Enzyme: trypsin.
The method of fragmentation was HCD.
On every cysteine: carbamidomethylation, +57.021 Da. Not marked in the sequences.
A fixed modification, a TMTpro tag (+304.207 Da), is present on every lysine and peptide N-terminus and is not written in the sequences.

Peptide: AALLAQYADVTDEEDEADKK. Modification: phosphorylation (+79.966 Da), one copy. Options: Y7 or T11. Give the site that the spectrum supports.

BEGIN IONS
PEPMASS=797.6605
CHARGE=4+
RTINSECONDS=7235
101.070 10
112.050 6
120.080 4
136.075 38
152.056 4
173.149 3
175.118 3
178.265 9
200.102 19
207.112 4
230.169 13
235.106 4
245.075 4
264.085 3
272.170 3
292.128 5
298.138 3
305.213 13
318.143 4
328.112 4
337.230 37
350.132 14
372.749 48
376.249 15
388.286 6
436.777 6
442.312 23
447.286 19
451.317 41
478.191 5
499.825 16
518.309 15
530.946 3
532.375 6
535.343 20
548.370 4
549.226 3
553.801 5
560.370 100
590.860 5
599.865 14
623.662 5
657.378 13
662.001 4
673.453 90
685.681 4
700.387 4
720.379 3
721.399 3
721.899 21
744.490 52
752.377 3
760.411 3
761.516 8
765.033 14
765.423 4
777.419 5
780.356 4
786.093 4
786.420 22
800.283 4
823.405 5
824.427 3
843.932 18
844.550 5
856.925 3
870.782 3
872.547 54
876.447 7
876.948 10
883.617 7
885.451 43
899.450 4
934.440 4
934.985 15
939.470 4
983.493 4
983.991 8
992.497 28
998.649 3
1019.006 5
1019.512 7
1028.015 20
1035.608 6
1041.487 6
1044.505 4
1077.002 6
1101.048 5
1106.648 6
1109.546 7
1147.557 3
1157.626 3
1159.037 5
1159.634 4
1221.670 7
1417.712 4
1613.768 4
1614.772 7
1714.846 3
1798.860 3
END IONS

So it is T11: AALLAQYADVT(ph)DEEDEADKK. Agreement with y12²⁺ at 1041.487, b8 at 1106.648 and b9 at 1221.670 is found for T11 but not for Y7.

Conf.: very strong
Explained peaks:
m/z 451.317: y1
m/z 883.617: y2
m/z 442.312: y2²⁺
m/z 998.649: y3
m/z 499.825: y3²⁺
m/z 535.343: y4²⁺
m/z 599.865: y5²⁺
m/z 657.378: y6²⁺
m/z 721.899: y7²⁺
m/z 786.420: y8²⁺
m/z 843.932: y9²⁺
m/z 934.440: y10²⁺
m/z 1041.487: y12²⁺
m/z 1077.002: y13²⁺
m/z 376.249: b1
m/z 447.286: b2
m/z 560.370: b3
m/z 673.453: b4
m/z 744.490: b5
m/z 872.547: b6
m/z 1035.608: b7
m/z 1106.648: b8
m/z 1221.670: b9
m/z 590.860: y5-H2O²⁺
m/z 777.419: y8-H2O²⁺
m/z 885.451: y10-H3PO4²⁺
m/z 934.985: y11-H3PO4²⁺
m/z 992.497: y12-H3PO4²⁺
m/z 1028.015: y13-H3PO4²⁺
m/z 1109.546: y14-H3PO4²⁺
m/z 532.375: a3
m/z 844.550: a6
m/z 200.102: internal AQ
m/z 207.112: internal YA-CO
m/z 235.106: internal YA
m/z 245.075: internal DE
m/z 292.128: internal QY
m/z 350.132: internal YAD
m/z 478.191: internal QYAD
m/z 101.070: imm Q
m/z 136.075: imm Y
m/z 305.213: intact tag